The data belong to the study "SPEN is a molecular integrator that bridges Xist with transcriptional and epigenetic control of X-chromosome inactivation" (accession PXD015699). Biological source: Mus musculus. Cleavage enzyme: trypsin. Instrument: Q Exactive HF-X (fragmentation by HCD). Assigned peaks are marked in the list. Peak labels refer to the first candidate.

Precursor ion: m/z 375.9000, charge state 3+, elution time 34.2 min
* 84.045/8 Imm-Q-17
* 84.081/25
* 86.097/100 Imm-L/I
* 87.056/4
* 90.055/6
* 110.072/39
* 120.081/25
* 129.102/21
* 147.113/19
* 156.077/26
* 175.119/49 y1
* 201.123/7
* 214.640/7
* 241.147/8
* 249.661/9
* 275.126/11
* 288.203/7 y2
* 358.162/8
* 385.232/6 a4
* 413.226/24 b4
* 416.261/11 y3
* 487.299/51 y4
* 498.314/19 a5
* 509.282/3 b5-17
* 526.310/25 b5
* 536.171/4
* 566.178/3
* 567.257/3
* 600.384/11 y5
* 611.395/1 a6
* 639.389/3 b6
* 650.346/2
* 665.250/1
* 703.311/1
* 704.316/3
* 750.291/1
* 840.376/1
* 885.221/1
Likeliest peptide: ARGQLLAQLR
Conf.: firm, 99%
Modifications: none
Precursor mass error: +0.3 ppm
Matched intensity: 57%
Backbone bonds with an ion: 6 of 9
Protein match: ATP-dependent RNA helicase DHX33 (Dhx33, Q80VY9)